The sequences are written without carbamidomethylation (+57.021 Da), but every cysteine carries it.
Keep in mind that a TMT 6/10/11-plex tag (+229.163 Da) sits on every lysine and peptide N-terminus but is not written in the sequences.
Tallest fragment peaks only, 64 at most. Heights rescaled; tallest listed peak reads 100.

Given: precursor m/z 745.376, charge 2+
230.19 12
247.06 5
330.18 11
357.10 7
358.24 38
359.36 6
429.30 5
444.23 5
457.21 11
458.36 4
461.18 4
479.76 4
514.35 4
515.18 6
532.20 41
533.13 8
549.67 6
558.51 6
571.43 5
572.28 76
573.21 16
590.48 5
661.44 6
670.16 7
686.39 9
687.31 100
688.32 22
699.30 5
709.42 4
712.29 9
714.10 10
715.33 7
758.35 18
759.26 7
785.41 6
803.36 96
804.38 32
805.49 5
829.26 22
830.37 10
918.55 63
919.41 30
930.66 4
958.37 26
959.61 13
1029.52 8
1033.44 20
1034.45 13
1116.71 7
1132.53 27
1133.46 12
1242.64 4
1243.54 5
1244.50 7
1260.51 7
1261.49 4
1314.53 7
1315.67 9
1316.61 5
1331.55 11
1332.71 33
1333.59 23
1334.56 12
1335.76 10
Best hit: QVDDAAEASAGAR (99%)
Formula: C57[13C]4H101N18[15N]O24 | Explained intensity: 77% | Order not shown by the fragments: S9-G11
Annotation: a1 (330.18); y4-NH3 (357.10); b1 (358.24); b1 isotope (359.36); a2 (429.30); y5-NH3 (444.23); b2 (457.21); b2 isotope (458.36); y5 (461.18); y6-H2O (514.35); y6-NH3 (515.18); y6 (532.20); y6 isotope (533.13); b3 (572.28); b3 isotope (573.21); b4-NH3 (670.16); b4 (687.31); b4 isotope (688.32); b5 (758.35); b5 isotope (759.26); y9-H2O (785.41); y9 (803.36); y9 isotope (804.38); b6 (829.26); b6 isotope (830.37); y10 (918.55); y10 isotope (919.41); b7 (958.37); b8 (1029.52); y11 (1033.44); y11 isotope (1034.45); y12 (1132.53); y12 isotope (1133.46); b11 (1244.50); b12 (1315.67); b12 isotope (1316.61)

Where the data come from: Sample organism: Pelagomonas calceolata. Recorded for this sample: strain: CCMP1756; material: cells; medium: Aquil synthetic seawater; mixed conditions: iron replete, deplete and resupply at high and low light, day and night, plus pooled reference; fraction: 4. Digestion was done with trypsin. Fragmentation by CID; spectra measured on LTQ Orbitrap Velos. Low-resolution MS/MS; allow 0.5 m/z on fragment masses.